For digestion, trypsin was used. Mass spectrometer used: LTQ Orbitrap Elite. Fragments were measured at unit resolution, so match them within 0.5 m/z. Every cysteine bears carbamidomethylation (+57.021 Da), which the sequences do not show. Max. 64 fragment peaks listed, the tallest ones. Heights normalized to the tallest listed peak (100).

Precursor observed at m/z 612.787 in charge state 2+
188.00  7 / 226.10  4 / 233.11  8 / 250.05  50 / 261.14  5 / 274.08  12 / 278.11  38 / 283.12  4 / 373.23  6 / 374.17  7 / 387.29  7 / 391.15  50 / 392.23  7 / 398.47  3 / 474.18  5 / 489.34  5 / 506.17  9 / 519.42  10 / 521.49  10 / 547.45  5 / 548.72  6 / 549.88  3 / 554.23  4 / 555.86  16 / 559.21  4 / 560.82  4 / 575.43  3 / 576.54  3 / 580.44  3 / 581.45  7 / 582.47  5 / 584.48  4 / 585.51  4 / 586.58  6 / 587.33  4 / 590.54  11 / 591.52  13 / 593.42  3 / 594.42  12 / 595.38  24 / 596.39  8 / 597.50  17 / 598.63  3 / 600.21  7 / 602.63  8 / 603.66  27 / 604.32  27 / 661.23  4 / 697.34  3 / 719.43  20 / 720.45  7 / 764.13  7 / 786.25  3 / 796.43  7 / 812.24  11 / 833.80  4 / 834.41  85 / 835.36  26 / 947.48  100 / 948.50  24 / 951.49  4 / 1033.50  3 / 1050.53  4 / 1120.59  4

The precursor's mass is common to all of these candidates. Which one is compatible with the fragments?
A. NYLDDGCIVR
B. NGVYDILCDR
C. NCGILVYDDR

Option A, NYLDDGCIVR.

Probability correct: 99%
Ions assigned: y2 = 274.08; y3 = 387.29; y4 = 547.45; y5 = 604.32; y6 = 719.43; y7 = 834.41; y8 = 947.48; y9++ = 555.86; b2 = 278.11; b3 = 391.15; b4 = 506.17; b8 = 951.49; b9 = 1050.53; b2-NH3 = 261.14; b3-H2O = 373.23; b3-NH3 = 374.17; b4-NH3 = 489.34; b6-NH3 = 661.23; b9-NH3 = 1033.50; a2 = 250.05; precursor-H2O++ = 603.66; b3 isotope = 392.23; y6 isotope = 720.45; y7 isotope = 835.36; y8 isotope = 948.50